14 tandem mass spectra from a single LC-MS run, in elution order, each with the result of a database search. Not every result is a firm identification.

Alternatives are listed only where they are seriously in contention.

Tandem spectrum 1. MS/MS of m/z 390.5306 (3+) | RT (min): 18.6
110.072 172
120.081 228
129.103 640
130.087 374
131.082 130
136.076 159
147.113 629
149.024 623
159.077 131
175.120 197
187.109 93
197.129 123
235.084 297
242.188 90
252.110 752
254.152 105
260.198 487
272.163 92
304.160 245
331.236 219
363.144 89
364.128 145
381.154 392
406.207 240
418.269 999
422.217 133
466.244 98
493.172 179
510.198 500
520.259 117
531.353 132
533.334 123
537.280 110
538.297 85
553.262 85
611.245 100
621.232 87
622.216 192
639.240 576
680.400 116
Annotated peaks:
- 147.113: y1+ +K
- 260.198: y2+ +L
- 331.236: y3+ +A
- 418.269: y4+ +S
- 531.353: y5+ +I
- 252.110: b2+ +NH
- 381.154: b3+ +E
- 510.198: b4+ +E
- 639.240: b5+ +E
- 129.103: y1-H2O+
- 130.087: y1-NH3+
- 242.188: y2-H2O+
- 235.084: b2-NH3+
- 363.144: b3-H2O+
- 364.128: b3-NH3+
- 493.172: b4-NH3+
- 621.232: b5-H2O+
- 622.216: b5-NH3+
- 611.245: a5+
- 131.082: internal SA-CO
- 159.077: internal SA
- 254.152: internal ISA-H2O
- 272.163: internal ISA
- 110.072: imm. H
Plausible peptides:
1. NHEEEISALK: high
PTMs: none
Error: -2.1 ppm
Backbone bonds with an ion: 8 of 9
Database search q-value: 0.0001

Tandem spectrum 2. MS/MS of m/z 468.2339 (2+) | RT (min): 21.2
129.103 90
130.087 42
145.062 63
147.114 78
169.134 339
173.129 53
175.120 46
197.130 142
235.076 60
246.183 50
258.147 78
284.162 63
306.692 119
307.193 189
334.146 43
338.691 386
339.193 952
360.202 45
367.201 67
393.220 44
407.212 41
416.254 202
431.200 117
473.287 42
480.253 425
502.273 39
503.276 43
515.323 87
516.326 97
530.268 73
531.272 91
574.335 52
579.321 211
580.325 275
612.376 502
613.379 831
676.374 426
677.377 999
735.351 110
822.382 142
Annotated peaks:
- 175.120: y1+ +R
- 360.202: y3+ +AN
- 473.287: y4+ +I
- 574.335: y5+ +T
- 735.351: y6+ +C[Carboxymethyl]
- 822.382: y7+ +S
- 173.129: a2+
- 334.146: a3+
Plausible peptides:
1. ISC[Carboxymethyl]TIANR: fairly high
PTMs: carboxymethylation on C3
Error: -1.0 ppm
Backbone bonds with an ion: 6 of 7
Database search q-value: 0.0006

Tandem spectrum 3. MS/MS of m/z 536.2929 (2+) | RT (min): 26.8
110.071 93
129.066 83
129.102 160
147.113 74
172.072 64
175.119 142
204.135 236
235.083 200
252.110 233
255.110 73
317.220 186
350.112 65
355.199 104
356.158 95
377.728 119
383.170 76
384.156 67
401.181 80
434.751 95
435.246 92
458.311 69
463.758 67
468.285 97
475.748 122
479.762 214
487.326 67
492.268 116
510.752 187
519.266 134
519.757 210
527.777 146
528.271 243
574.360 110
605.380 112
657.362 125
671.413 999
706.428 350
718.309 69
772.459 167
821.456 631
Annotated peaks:
- 147.113: y1+ +K
- 204.135: y2+ +G
- 317.220: y3+ +L
- 487.326: y5+ +GL
- 574.360: y6+ +S
- 671.413: y7+ +P
- 772.459: y8+ +T
- 129.066: b2+ +AG
- 401.181: b5+ +GNT
- 129.102: y1-H2O+
- 377.728: y8-H2O++
- 434.751: y9-H2O++
- 435.246: y9-NH3++
- 463.758: y10-NH3++
- 492.268: y11-NH3++
- 383.170: b5-H2O+
- 384.156: b5-NH3+
- 527.777: prec-NH3++
- 172.072: internal GN
- 355.199: internal PSGL
- 468.285: internal PSGLL
Plausible peptides:
1. AGGNTPSGLLGK: high
PTMs: none
Error: -0.7 ppm
Backbone bonds with an ion: 8 of 11
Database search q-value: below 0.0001
Source protein: BPI fold-containing family A member 1 (BPIFA1, A0A8D1VXT7)
Residues: 73-84
Probable second peptide in the scan: NHDTFLAVR (2+), giving y1+ 175.119, b2+ 252.110, y4+ 458.311, y5+ 605.380, y6+ 706.428, y7+ 821.456

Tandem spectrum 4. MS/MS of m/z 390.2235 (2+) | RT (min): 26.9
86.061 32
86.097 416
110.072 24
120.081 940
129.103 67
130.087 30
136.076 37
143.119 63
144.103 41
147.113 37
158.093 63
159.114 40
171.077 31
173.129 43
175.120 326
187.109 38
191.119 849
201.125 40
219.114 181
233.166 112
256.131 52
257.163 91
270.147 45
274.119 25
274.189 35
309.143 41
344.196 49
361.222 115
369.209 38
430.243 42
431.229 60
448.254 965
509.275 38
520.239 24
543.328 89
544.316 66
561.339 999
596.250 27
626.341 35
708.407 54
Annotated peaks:
- 175.120: y1+ +R
- 274.189: y2+ +V
- 361.222: y3+ +S
- 448.254: y4+ +S
- 561.339: y5+ +I
- 708.407: y6+ +F
- 219.114: b2+ +AF
- 158.093: y1-NH3+
- 257.163: y2-NH3+
- 344.196: y3-NH3+
- 430.243: y4-H2O+
- 431.229: y4-NH3+
- 543.328: y5-H2O+
- 544.316: y5-NH3+
- 191.119: a2+
- 159.114: internal SV-CO
- 173.129: internal IS-CO
- 187.109: internal SV
- 201.125: internal IS
- 86.097: imm. L/I
- 120.081: imm. F
Plausible peptides:
1. AFISSVR: high
PTMs: none
Error: -1.7 ppm
Backbone bonds with an ion: 6 of 6
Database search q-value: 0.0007

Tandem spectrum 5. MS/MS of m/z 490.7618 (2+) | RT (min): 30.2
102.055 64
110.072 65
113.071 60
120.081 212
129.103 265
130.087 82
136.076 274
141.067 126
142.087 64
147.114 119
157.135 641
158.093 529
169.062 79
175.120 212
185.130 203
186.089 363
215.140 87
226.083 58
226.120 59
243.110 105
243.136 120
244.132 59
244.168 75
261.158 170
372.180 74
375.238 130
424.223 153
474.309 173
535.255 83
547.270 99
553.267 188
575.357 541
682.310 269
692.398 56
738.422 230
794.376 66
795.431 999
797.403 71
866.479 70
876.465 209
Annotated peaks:
- 175.120: y1+ +R
- 375.238: y3+ +SL
- 474.309: y4+ +V
- 575.357: y5+ +T
- 738.422: y6+ +Y
- 866.479: y8+ +AG
- 186.089: b2+ +NA
- 243.110: b3+ +G
- 169.062: b2-NH3+
- 226.083: b3-NH3+
- 158.093: a2+
- 136.076: imm. Y
Plausible peptides:
1. NAGYTVSLR: high
PTMs: none
Error: +0.4 ppm
Backbone bonds with an ion: 7 of 8
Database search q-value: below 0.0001

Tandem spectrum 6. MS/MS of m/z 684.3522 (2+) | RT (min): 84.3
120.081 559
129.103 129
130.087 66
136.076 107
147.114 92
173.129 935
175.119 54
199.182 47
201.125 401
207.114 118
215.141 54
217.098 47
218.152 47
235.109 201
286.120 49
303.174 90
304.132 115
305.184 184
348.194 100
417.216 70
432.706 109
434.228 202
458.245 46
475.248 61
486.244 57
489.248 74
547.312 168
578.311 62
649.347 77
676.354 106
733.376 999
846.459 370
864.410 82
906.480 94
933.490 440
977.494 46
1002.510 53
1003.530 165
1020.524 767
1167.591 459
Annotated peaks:
- 147.114: y1+ +K
- 218.152: y2+ +A
- 305.184: y3+ +S
- 434.228: y4+ +E
- 547.312: y5+ +I
- 676.354: y6+ +E
- 733.376: y7+ +G
- 846.459: y8+ +I
- 933.490: y9+ +S
- 1020.524: y10+ +S
- 1167.591: y11+ +F
- 201.125: b2+ +SL
- 348.194: b3+ +F
- 129.103: y1-H2O+
- 130.087: y1-NH3+
- 458.245: y9-H2O++
- 1002.510: y10-H2O+
- 417.216: b4-H2O+
- 173.129: a2+
- 207.114: internal FS-CO
- 217.098: internal FS-H2O
- 235.109: internal FS
- 120.081: imm. F
Plausible peptides:
1. SLFSSIGEIESAK: fairly high
PTMs: none
Error: -6.0 ppm
Backbone bonds with an ion: 11 of 12
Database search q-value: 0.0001
Source protein: ELAV-like protein (ELAVL1, A0A8D1MVT4)
Residues: 38-50

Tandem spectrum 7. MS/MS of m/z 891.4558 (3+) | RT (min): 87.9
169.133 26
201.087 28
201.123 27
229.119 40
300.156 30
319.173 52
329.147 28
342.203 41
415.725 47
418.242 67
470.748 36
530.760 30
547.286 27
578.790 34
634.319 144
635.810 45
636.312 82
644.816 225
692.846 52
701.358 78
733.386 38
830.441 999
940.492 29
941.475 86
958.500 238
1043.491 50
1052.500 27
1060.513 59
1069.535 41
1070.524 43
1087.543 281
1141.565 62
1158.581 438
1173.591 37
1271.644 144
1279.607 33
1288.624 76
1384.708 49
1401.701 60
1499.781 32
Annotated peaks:
- 319.173: y3+ +GSR
- 418.242: y4+ +V
- 547.286: y5+ +E
- 634.319: y6+ +S
- 733.386: y7+ +V
- 830.441: y8+ +P
- 415.725: y8++
- 958.500: y9+ +Q
- 1087.543: y10+ +E
- 1158.581: y11+ +A
- 1499.781: y14+ +DLI
- 1060.513: b9+
- 530.760: b9++
- 1173.591: b10+ +I
- 1288.624: b11+ +D
- 644.816: b11++
- 1401.701: b12+ +L
- 701.358: b12++
- 940.492: y9-H2O+
- 941.475: y9-NH3+
- 470.748: y9-H2O++
- 1069.535: y10-H2O+
- 1070.524: y10-NH3+
- 1141.565: y11-NH3+
- 1043.491: b9-NH3+
- 578.790: b10-NH3++
- 635.810: b11-H2O++
- 692.846: b12-NH3++
- 201.087: internal AE
- 201.123: internal EV-CO
- 229.119: internal EV
- 300.156: internal AID
- 329.147: internal AEQ
- 342.203: internal IDL
Plausible peptides:
1. QKEVNENFAIDLIAEQPVSEVGSR: high
PTMs: none
Error: +0.1 ppm
Backbone bonds with an ion: 13 of 23
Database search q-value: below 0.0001
Source protein: NADH dehydrogenase [ubiquinone] iron-sulfur protein 6, mitochondrial (NDUFS6, A0A4X1THU2)
Residues: 59-82

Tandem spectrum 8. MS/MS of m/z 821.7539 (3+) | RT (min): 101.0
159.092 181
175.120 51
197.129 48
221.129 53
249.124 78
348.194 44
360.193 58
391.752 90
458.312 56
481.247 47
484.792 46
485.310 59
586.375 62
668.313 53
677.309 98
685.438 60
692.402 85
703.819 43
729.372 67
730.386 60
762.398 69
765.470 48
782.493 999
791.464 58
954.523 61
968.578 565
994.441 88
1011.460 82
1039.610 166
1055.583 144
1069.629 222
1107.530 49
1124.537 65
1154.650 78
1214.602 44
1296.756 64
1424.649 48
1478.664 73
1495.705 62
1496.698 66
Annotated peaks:
- 175.120: y1+ +R
- 458.312: y4+ +GLI
- 586.375: y5+ +Q
- 685.438: y6+ +V
- 782.493: y7+ +P
- 391.752: y7++
- 968.578: y8+ +W
- 484.792: y8++
- 1039.610: y9+ +A
- 1011.460: b9+
- 1124.537: b10+ +L
- 677.309: b13++ +GDG
- 1424.649: b14+ +A
- 1495.705: b15+ +A
- 765.470: y7-NH3+
- 762.398: b7-NH3+
- 994.441: b9-NH3+
- 1107.530: b10-NH3+
- 668.313: b13-H2O++
- 703.819: b14-H2O++
- 1478.664: b15-NH3+
- 197.129: internal PV
- 159.092: imm. W
- 1496.698: b15+ isotope
Plausible peptides:
1. QIEGHTIC[Carboxymethyl]ALGDGAAWPVQGLIR: fairly high
PTMs: carboxymethylation on C8
Error: +0.9 ppm
Backbone bonds with an ion: 10 of 22
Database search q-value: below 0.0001

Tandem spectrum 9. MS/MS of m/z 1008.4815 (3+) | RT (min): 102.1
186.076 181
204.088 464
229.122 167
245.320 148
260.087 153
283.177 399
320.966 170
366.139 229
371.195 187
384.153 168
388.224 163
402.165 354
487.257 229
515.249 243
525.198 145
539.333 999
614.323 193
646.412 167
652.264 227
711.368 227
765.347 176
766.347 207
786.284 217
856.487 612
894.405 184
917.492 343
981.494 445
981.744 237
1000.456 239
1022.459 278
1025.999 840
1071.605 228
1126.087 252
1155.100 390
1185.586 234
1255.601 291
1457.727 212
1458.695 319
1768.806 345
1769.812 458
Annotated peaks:
- 539.333: y5+
- 917.492: y8+ +SQY
- 1768.806: y15+
- 1025.999: y18++ +PGK
- 260.087: b3+ +SGD
- 402.165: b5+ +AA
- 515.249: b6+ +I
- 614.323: b7+ +V
- 384.153: b5-H2O+
- 487.257: a6+
- 283.177: internal PGK
- 371.195: internal DAAI
- 1769.812: y15+ isotope
Plausible peptides:
1. SGDAAIVEMVPGKPMC[Carboxymethyl]VESFSQYPPLGR: fairly high
PTMs: carboxymethylation on C16
Error: -0.4 ppm
Backbone bonds with an ion: 8 of 27
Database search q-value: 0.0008

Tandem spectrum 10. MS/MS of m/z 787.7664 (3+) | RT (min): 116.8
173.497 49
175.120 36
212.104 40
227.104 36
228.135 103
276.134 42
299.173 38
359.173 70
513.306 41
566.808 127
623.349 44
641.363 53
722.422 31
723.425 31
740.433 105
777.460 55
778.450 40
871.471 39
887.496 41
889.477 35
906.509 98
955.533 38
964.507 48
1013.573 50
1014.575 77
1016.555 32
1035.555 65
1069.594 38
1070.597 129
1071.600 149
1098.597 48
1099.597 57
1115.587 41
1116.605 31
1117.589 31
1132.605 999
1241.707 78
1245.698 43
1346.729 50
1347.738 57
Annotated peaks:
- 175.120: y1+ +R
- 777.460: y6+
- 906.509: y7+ +E
- 1035.555: y8+ +E
- 1132.605: y9+ +P
- 566.808: y9++
- 1245.698: y10+ +L
- 623.349: y10++
- 1346.729: y11+ +T
- 228.135: b2+ +VQ
- 299.173: b3+ +A
- 513.306: b5+ +TL
- 641.363: b6+ +Q
- 740.433: b7+ +V
- 887.496: b8+ +F
- 1116.605: b10+ +QT
- 889.477: y7-NH3+
- 1115.587: y9-NH3+
- 722.422: b7-H2O+
- 1098.597: b10-H2O+
- 227.104: internal PE
- 276.134: internal FQ
- 1099.597: b10-H2O+ isotope
- 1347.738: y11+ isotope
Plausible peptides:
1. VQATLQVFQTLPEENYLVLR: high
PTMs: none
Error: +1.4 ppm
Backbone bonds with an ion: 13 of 19
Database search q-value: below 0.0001

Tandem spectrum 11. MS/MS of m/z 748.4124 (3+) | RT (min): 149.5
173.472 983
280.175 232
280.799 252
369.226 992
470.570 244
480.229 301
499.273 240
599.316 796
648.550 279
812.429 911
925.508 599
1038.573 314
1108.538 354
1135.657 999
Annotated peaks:
- 369.226: y3+ +PPR
- 599.316: y5+ +TE
- 812.429: y7+ +NV
- 925.508: y8+ +I
- 1135.657: y10+ +PL
Plausible peptides:
1. VYGALFWSLAPLINVTEPPR: fairly high
PTMs: none
Error: +0.2 ppm
Backbone bonds with an ion: 5 of 19
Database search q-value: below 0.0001
Source protein: Sarcalumenin (SRL, F1RK48)
Residues: 599-618

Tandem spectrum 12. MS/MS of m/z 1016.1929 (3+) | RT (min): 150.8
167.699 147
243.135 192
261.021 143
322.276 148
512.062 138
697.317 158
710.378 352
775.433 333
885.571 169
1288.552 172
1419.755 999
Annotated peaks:
- 775.433: y7+
- 1419.755: y13+
- 710.378: y13++
- 243.135: b2+ +LE
Plausible peptides:
1. LEVPSEADGTLLTGLMPGVEYVVTVTAER: low

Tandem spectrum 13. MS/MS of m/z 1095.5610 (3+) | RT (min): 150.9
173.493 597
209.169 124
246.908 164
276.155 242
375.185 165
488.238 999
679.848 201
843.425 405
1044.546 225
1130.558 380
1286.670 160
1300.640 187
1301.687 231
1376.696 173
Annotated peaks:
- 276.155: y2+ +EK
- 488.238: y4+ +PD
- 843.425: y8+
- 1130.558: y11+ +SSL
Plausible peptides:
1. ASLDRPFTSLESAFYSIVGLSSLGAQVPDEK: low

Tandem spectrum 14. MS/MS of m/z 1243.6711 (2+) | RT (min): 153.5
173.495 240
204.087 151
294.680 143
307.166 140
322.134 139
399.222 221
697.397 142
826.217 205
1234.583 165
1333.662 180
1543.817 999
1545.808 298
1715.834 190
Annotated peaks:
- 1333.662: y12+
- 1543.817: y14+ +PL
- 399.222: b4+
Plausible peptides:
1. DGLLLFGQVPLVEIDGMALTQTR: low

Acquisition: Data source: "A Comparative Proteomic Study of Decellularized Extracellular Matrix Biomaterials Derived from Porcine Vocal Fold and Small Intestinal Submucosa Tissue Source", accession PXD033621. The sample was taken from Sus scrofa. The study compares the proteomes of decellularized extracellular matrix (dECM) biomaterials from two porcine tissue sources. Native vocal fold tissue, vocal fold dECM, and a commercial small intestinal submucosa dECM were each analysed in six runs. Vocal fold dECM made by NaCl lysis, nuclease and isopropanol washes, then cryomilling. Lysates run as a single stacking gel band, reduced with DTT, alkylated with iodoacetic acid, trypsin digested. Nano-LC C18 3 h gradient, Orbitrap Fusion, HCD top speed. The digestion used trypsin. Data were collected on Orbitrap Fusion.